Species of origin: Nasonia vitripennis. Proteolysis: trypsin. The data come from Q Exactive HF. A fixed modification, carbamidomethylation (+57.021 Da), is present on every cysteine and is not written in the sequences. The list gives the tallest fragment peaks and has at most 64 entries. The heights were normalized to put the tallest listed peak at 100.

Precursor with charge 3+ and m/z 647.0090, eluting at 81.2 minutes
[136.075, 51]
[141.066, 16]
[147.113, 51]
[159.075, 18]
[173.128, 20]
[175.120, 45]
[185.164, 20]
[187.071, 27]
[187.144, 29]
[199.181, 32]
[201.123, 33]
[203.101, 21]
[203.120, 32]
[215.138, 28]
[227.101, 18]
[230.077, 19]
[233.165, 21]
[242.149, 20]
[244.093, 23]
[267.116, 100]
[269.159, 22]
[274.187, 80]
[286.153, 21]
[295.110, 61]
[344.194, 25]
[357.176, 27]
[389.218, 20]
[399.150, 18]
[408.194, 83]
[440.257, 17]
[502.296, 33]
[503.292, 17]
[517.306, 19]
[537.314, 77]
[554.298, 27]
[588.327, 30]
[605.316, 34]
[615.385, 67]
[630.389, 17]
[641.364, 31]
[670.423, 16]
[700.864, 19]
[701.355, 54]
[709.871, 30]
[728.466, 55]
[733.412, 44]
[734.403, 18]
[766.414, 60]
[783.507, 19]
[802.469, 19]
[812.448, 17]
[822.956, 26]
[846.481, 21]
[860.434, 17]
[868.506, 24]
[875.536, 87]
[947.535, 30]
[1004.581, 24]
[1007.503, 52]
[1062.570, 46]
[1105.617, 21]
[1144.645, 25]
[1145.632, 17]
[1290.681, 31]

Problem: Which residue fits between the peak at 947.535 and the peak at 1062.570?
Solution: Taking the difference yields 115.035, in agreement with aspartate (D), residue mass 115.027.

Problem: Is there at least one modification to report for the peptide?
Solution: Yes, report oxidation on M1.

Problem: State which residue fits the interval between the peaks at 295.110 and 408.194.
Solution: The difference is 113.084, which corresponds to leucine or isoleucine (L/I), residue mass 113.084.

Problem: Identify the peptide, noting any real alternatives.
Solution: M[Oxidation]FLLQDIDTIKTDLEK
Probability correct: 99%

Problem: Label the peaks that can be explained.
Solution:
mz,ion
147.113,y1
267.116,a2
295.110,b2
344.194,b3-64
357.176,internal LQD
408.194,b3
588.327,y10(2+)
605.316,y5
700.864,y12-18(2+)
701.355,y12-17(2+)
709.871,y12(2+)
733.412,y6
766.414,y13(2+)
822.956,y14(2+)
846.481,y7
947.535,y8
1062.570,y9
1290.681,y11